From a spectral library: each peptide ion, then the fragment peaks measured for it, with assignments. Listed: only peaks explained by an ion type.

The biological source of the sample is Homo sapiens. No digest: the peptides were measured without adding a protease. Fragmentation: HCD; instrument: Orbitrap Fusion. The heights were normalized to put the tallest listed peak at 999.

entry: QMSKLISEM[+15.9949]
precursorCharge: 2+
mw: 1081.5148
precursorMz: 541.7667
peak_list:
  84.044: 80  # imm(E-H2O)
  84.081: 138  # imm(K-NH3)
  86.096: 123  # imm(L/I)
  101.071: 43  # a1+
  102.055: 42  # imm(E)
  166.053: 490  # y1+
  189.087: 22  # internal SE-CO
  198.124: 11  # internal SK-H2O
  216.134: 78  # internal SK
  217.082: 40  # internal SE
  227.175: 11  # internal LI
  232.112: 58  # a2+
  242.096: 64  # b2-H2O+
  243.080: 21  # b2-NH3+
  260.106: 47  # b2+
  277.085: 96  # y2-H2O+
  295.096: 51  # y2+
  311.208: 38  # internal SKL-H2O
  318.130: 29  # y3-CH4SO+
  329.128: 34  # b3-H2O+
  329.218: 20  # internal SKL
  347.139: 11  # b3+
  364.117: 38  # y3-H2O+
  382.128: 267  # y3+
  442.302: 26  # internal SKLI
  457.223: 36  # b4-H2O+
  458.206: 27  # b4-NH3+
  459.243: 12  # b8++
  475.231: 11  # b4+
  495.211: 35  # y4+
  532.759: 999  # precursor-H2O++
  570.307: 26  # b5-H2O+
  571.290: 128  # b5-NH3+
  608.297: 17  # y5+
  683.389: 49  # b6-H2O+
  684.374: 248  # b6-NH3+
  701.400: 44  # b6+
  736.390: 21  # y6+
  759.425: 19  # y7-CH4SO+
  770.424: 16  # b7-H2O+
  771.407: 35  # b7-NH3+
  805.406: 15  # y7-H2O+
  823.421: 137  # y7+
  899.463: 25  # b8-H2O+
  900.449: 65  # b8-NH3+
  917.474: 29  # b8+
  954.456: 25  # y8+
Match probability: 99%

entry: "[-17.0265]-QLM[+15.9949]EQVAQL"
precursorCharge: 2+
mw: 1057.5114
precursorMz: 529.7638
peak_list:
  84.045: 307  # a1+
  86.097: 939  # imm(L/I)
  101.071: 244  # imm(Q)
  132.103: 659  # y1+
  197.130: 211  # a2+
  225.125: 45  # b2+
  242.152: 256  # y2-H2O+
  243.136: 288  # y2-NH3+
  260.162: 225  # y2+
  299.174: 65  # internal QVA
  308.163: 93  # b3-CH4SO+
  314.173: 105  # y3-NH3+
  331.200: 123  # y3+
  372.162: 999  # b3+
  387.136: 58  # internal M[+15.9949]EQ-H2O
  405.147: 135  # internal M[+15.9949]EQ
  430.269: 57  # y4+
  437.207: 52  # b4-CH4SO+
  501.205: 313  # b4+
  504.216: 38  # internal M[+15.9949]EQV
  518.232: 129  # internal LM[+15.9949]EQ
  520.762: 65  # precursor-H2O++
  521.257: 68  # precursor-NH3++
  558.329: 39  # y5+
  565.266: 94  # b5-CH4SO+
  611.254: 119  # b5-H2O+
  629.265: 499  # b5+
  664.335: 55  # b6-CH4SO+
  687.372: 91  # y6+
  700.339: 41  # a6+
  710.323: 85  # b6-H2O+
  728.334: 853  # b6+
  799.372: 414  # b7+
  927.431: 86  # b8+
Match probability: 99%

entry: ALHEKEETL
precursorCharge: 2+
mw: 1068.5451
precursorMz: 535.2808
peak_list:
  84.045: 152  # imm(E-H2O)
  84.081: 398  # imm(K-NH3)
  86.097: 999  # imm(L/I)
  102.055: 145  # imm(E)
  110.072: 681  # imm(H)
  132.103: 144  # y1+
  157.134: 331  # a2+
  185.129: 46  # b2+
  215.139: 43  # y2-H2O+
  226.120: 45  # b4++
  233.151: 167  # y2+
  239.115: 80  # internal HE-CO
  240.136: 175  # internal EK-H2O
  249.099: 52  # internal HE-H2O
  251.151: 46  # internal LH
  258.147: 55  # internal EK
  267.111: 158  # internal HE
  304.177: 79  # b3-H2O+
  322.190: 182  # b3+
  434.217: 90  # y7-H2O++
  443.223: 511  # y7++
  451.232: 75  # b4+
  460.729: 89  # b8-H2O++
  469.736: 69  # b8++
  470.236: 75  # b8++ isotope
  499.762: 43  # y8++
  526.281: 116  # precursor-H2O++
  619.333: 86  # y5+
  690.362: 50  # b6-H2O+
  708.370: 50  # b6+
  748.377: 180  # y6+
  837.415: 134  # b7+
  885.439: 216  # y7+
  938.459: 59  # b8+
Match probability: 99%

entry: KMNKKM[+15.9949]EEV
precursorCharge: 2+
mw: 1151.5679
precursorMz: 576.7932
peak_list:
  84.044: 27  # imm(E-H2O)
  84.080: 945  # imm(K-NH3)
  101.107: 62  # a1+
  102.055: 42  # imm(E)
  104.053: 46  # imm(M)
  118.086: 97  # y1+
  229.118: 80  # y2-H2O+
  260.143: 80  # b2+
  357.160: 86  # b3-NH3+
  374.185: 74  # b3+
  453.730: 75  # b7++
  502.280: 134  # b4+
  509.739: 76  # b8-NH3++
  512.743: 100  # y8++
  518.251: 342  # b8++
  544.793: 999  # precursor-CH4SO++
  567.788: 158  # precursor-H2O++
  568.280: 242  # precursor-NH3++
  587.304: 111  # y5-CH4SO+
  630.376: 109  # b5+
  651.300: 101  # y5+
  829.442: 133  # y7-CH4SO+
  893.437: 174  # y7+
  960.483: 83  # y8-CH4SO+
  1024.479: 158  # y8+
Match probability: 99%

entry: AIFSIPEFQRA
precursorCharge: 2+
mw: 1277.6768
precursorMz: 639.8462
peak_list:
  101.070: 23  # imm(Q)
  102.054: 24  # imm(E)
  120.080: 223  # imm(F)
  157.133: 155  # a2+
  173.128: 21  # internal SI-CO
  185.128: 127  # b2+
  199.107: 28  # internal PE-CO
  201.123: 21  # internal SI
  227.102: 42  # internal PE
  235.107: 28  # internal FS
  332.197: 38  # b3+
  401.218: 125  # b4-H2O+
  419.229: 63  # b4+
  504.318: 24  # a5+
  514.302: 182  # b5-H2O+
  521.283: 49  # y4+
  532.313: 100  # b5+
  547.785: 43  # y9++
  630.837: 26  # precursor-H2O++
  650.326: 27  # y5+
  730.351: 29  # y6-NH3+
  747.378: 999  # y6+
  860.461: 40  # y7+
  947.496: 101  # y8+
  1094.563: 92  # y9+
Match probability: 99%